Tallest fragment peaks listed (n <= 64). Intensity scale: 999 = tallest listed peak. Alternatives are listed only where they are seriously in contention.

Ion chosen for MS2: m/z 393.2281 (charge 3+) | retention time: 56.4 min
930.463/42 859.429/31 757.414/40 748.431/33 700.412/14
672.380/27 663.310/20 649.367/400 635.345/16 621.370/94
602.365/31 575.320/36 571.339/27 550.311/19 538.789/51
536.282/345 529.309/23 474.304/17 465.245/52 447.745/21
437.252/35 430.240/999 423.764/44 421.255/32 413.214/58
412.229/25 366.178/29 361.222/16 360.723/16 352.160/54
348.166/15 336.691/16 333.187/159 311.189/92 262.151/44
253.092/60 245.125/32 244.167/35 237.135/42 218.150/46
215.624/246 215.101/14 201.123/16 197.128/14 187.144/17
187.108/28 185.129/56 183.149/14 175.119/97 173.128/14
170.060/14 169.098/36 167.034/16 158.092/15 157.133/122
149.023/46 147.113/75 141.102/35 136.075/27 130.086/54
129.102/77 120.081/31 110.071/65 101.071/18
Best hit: ALVHDIVPASR, firm, 99%
Calculated monoisotopic mass: 1176.6615 Da
Intensity explained: 74%
Backbone bonds with an ion: 9 of 10
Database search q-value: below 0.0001
Measured neutral mass: 1176.662 Da
Order not shown by the fragments: A1-L2
Peak labels: 110.07: imm. H; 141.10: internal PA-CO; 157.13: a2; 158.09: y1-NH3; 169.10: internal PA; 175.12: y1; 185.13: b2; 197.13: internal VP; 215.62: y4(2+); 237.14: internal VH; 245.13: y2-NH3; 253.09: internal HD; 262.15: y2; 333.19: y3; 352.16: internal VHD; 366.18: internal HDI; 412.23: y4-H2O; 413.21: y4-NH3; 421.26: b4; 430.24: y4; 447.75: y8(2+); 465.25: internal LVHD; 529.31: y5; 536.28: b5; 621.37: a6; 649.37: b6; 748.43: b7; 757.41: y7

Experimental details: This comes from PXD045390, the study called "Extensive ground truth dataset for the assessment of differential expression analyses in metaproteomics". Proteolysis was carried out with trypsin. Instrument: Orbitrap Exploris 480 (fragmentation by HCD).